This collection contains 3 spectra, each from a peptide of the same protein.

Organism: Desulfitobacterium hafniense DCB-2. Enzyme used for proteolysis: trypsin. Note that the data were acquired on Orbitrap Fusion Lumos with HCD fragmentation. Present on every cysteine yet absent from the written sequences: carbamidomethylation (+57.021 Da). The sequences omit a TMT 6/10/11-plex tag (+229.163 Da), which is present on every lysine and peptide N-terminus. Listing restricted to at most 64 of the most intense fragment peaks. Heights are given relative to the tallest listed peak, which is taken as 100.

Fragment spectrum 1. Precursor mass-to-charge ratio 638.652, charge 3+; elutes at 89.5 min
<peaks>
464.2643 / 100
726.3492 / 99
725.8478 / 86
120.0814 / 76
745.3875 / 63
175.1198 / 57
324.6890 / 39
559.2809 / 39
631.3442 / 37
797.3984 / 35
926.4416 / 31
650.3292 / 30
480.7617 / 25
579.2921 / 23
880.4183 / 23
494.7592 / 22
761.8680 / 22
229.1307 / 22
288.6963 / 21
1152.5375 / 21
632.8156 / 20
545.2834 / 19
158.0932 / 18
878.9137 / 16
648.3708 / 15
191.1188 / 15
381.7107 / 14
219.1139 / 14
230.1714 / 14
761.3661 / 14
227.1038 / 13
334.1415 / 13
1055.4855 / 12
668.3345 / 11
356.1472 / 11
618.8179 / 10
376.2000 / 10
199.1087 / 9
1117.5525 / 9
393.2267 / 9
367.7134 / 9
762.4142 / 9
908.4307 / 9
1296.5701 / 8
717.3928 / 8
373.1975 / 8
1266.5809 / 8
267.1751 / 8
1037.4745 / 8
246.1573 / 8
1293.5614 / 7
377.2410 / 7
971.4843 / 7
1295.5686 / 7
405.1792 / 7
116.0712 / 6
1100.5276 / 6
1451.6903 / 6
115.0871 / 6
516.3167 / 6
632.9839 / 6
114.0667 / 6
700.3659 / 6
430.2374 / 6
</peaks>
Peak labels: 175.1198 = y1 | 246.1573 = y2 | 393.2267 = y3 | 464.2643 = y4 | 579.2921 = y5 | 650.3292 = y6 | 797.3984 = y7 | 926.4416 = y8 | 1055.4855 = y9 | 1152.5375 = y10 | 1266.5809 = y11 | 377.2410 = b1 | 267.1751 = b2++ | 648.3708 = b3 | 324.6890 = b3++ | 762.4142 = b4 | 381.7107 = b4++ | 430.2374 = b5++ | 494.7592 = b6++ | 1117.5525 = b7 | 559.2809 = b7++ | 632.8156 = b8++ | 668.3345 = b9++ | 725.8478 = b10++ | 761.3661 = b11++ | 158.0932 = y1-NH3 | 229.1307 = y2-NH3 | 376.2000 = y3-NH3 | 908.4307 = y8-H2O | 1037.4745 = y9-H2O | 516.3167 = b2-NH3 | 631.3442 = b3-NH3 | 745.3875 = b4-NH3 | 373.1975 = b4-NH3++ | 971.4843 = b6-NH3 | 1100.5276 = b7-NH3 | 632.9839 = prec-NH3+++ | 191.1188 = internal-FA-CO | 199.1087 = internal-PE-CO | 219.1139 = internal-FA | 227.1038 = internal-PE | 334.1415 = internal-FAD | 356.1472 = internal-PEE | 405.1792 = internal-FADA | 120.0814 = imm. F | 230.1714 = whole tag | 726.3492 = b10++ iso1 | 761.8680 = b11++ iso1
Possible sequences:
#1 FRDNPEEFADAFAR, 0.99

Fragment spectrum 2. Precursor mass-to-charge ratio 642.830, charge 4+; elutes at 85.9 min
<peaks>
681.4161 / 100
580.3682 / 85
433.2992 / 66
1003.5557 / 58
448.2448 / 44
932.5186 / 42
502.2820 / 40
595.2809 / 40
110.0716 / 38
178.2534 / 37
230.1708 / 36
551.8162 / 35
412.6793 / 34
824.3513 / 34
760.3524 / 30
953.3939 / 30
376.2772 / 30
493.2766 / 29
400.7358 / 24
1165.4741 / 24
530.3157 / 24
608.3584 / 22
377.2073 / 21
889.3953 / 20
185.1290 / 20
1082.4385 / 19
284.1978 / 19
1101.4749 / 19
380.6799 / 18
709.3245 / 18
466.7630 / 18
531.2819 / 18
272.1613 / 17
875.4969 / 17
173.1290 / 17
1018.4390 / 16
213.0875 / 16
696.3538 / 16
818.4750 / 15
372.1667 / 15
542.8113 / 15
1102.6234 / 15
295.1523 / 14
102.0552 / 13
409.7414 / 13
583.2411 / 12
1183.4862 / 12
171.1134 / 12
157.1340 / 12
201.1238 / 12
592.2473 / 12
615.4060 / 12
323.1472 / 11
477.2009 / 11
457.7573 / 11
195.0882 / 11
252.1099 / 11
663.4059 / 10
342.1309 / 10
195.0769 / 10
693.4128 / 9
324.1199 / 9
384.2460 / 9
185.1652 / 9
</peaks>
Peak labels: 376.2772 = y1 | 433.2992 = y2 | 580.3682 = y3 | 681.4161 = y4 | 818.4750 = y5 | 409.7414 = y5++ | 875.4969 = y6 | 932.5186 = y7 | 466.7630 = y7++ | 1003.5557 = y8 | 502.2820 = y8++ | 1102.6234 = y9 | 551.8162 = y9++ | 608.3584 = y10++ | 693.4128 = y12++ | 377.2073 = b1 | 448.2448 = b2 | 595.2809 = b3 | 709.3245 = b4 | 824.3513 = b5 | 953.3939 = b6 | 1082.4385 = b7 | 1183.4862 = b8 | 663.4059 = y4-H2O | 400.7358 = y5-H2O++ | 457.7573 = y7-H2O++ | 493.2766 = y8-H2O++ | 542.8113 = y9-H2O++ | 384.2460 = b2-CH4SO | 531.2819 = b3-CH4SO | 760.3524 = b5-CH4SO | 889.3953 = b6-CH4SO | 1018.4390 = b7-CH4SO | 1165.4741 = b8-H2O | 157.1340 = internal-AL-CO | 171.1134 = internal-VA | 173.1290 = internal-TV-CO | 185.1290 = internal-AL | 195.0882 = internal-GH | 201.1238 = internal-TV | 252.1099 = internal-GGH | 272.1613 = internal-TVA | 284.1978 = internal-VAL | 323.1472 = internal-AGGH | 102.0552 = imm. E | 110.0716 = imm. H | 230.1708 = whole tag
Possible sequences:
#1 M(ox)AM(ox)NDEETVALVAGGHTFGK, 0.99

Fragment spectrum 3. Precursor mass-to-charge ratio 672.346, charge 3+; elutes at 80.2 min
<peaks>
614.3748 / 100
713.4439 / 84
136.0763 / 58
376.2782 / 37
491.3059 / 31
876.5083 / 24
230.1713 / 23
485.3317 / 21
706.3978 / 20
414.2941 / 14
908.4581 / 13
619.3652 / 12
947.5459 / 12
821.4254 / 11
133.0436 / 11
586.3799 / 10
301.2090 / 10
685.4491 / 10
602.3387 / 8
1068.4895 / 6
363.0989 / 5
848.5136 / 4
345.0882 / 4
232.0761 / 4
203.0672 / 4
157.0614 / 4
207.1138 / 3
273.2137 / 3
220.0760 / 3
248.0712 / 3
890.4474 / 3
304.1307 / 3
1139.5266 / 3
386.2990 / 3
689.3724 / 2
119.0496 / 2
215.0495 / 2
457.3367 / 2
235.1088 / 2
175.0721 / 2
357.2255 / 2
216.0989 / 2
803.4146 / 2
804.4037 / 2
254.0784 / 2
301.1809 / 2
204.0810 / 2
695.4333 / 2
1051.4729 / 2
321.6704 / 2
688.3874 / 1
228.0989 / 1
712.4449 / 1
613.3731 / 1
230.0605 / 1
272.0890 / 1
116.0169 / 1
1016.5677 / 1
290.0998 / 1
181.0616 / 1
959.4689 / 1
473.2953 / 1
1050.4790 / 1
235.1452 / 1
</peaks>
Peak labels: 376.2782 = y1 | 491.3059 = y2 | 619.3652 = y3 | 706.3978 = y4 | 821.4254 = y5 | 908.4581 = y6 | 1068.4895 = y7 | 1139.5266 = y8 | 301.2090 = b1 | 414.2941 = b2 | 485.3317 = b3 | 614.3748 = b4 | 713.4439 = b5 | 876.5083 = b6 | 947.5459 = b7 | 473.2953 = y2-H2O | 602.3387 = y3-NH3 | 301.1809 = y3-H2O++ | 688.3874 = y4-H2O | 689.3724 = y4-NH3 | 803.4146 = y5-H2O | 804.4037 = y5-NH3 | 890.4474 = y6-H2O | 1050.4790 = y7-H2O | 695.4333 = b5-H2O | 273.2137 = a1 | 386.2990 = a2 | 457.3367 = a3 | 586.3799 = a4 | 685.4491 = a5 | 848.5136 = a6 | 175.0721 = internal-SD-CO | 203.0672 = internal-SD | 204.0810 = internal-AC-CO | 207.1138 = internal-YA-CO | 216.0989 = internal-SQ | 220.0760 = internal-CS-CO | 230.0605 = internal-CS-H2O | 232.0761 = internal-AC | 235.1088 = internal-YA | 248.0712 = internal-CS | 272.0890 = internal-SDS-H2O | 290.0998 = internal-SDS | 345.0882 = internal-CSD-H2O | 363.0989 = internal-CSD | 133.0436 = imm. C(cam) | 136.0763 = imm. Y | 230.1713 = whole tag
Possible sequences:
#1 ALAEVYACSDSQDK, 0.99

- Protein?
  Catalase-peroxidase (katG, Q24YU1).

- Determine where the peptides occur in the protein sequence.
  MAMNDEETVALVAGGHTFGK (244-263), FRDNPEEFADAFAR (387-400), ALAEVYACSDSQDK (696-709).

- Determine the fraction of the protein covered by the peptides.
  7%, that is 48 of 730 residues.